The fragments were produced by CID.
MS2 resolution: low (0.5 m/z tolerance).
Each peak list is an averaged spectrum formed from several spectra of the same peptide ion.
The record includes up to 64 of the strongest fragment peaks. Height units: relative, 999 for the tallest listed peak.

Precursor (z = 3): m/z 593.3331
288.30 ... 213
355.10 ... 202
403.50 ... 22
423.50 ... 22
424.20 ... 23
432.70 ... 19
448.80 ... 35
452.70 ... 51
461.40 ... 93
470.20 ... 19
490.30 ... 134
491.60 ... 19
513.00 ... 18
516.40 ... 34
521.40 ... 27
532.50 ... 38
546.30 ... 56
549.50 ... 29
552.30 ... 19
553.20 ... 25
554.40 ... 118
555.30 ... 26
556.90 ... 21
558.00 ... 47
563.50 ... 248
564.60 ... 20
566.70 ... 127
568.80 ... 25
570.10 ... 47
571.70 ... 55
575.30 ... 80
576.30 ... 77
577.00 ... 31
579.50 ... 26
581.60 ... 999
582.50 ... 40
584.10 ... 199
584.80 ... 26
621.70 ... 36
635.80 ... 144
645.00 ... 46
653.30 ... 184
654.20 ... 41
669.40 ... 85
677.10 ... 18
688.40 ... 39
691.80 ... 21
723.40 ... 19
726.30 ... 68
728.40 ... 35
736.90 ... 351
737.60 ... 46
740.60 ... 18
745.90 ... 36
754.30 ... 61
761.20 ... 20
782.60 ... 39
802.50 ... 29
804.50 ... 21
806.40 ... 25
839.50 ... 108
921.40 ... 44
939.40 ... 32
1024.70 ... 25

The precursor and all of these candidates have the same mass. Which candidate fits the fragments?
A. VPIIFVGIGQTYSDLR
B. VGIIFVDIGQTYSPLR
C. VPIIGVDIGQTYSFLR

A. The b and y ion matches total 14 for A, 7 for B and 4 for C.

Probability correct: 0.99
Peak labels:
y2: 288.30
y4: 490.30
y5: 653.30
y6: 754.30
y8: 939.40
b6: 669.40
b8: 839.50
b9++: 448.80
b10: 1024.70
b11++: 563.50
b13++: 688.40
b14++: 745.90
y8-H2O++: 461.40
b11-H2O++: 554.40
b12-H2O++: 635.80
b14-H2O++: 736.90
y5 13C: 654.20